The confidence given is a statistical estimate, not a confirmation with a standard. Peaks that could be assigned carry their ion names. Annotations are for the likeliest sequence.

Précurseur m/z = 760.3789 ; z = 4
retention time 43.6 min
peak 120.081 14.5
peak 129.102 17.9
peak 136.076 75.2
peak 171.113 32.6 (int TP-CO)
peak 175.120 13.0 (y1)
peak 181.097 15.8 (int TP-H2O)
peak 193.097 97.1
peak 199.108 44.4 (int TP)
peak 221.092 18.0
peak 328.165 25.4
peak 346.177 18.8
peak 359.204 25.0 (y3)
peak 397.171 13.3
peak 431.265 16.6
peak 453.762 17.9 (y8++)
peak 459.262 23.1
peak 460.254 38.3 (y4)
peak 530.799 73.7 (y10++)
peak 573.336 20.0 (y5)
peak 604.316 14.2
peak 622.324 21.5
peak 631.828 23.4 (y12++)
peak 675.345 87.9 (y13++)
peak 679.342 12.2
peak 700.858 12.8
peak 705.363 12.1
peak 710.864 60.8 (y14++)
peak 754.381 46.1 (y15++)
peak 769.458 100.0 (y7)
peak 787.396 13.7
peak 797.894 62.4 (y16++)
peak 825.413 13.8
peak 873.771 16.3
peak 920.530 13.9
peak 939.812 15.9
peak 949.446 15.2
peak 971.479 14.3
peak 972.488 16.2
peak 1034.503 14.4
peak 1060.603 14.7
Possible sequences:
  DGPHPVITPSRASESSASSDGPHPVITPSR (0.90)
PTMs: none; Chemical formula: C128H204N40O46; Monoisotopic mass: 3037.4853 Da; Mass error: +0.4 ppm; Bond coverage: 12 of 29; From protein: Mucin-20 (MUC20, Q8N307)

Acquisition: This one is from Homo sapiens. The fragmentation method was HCD.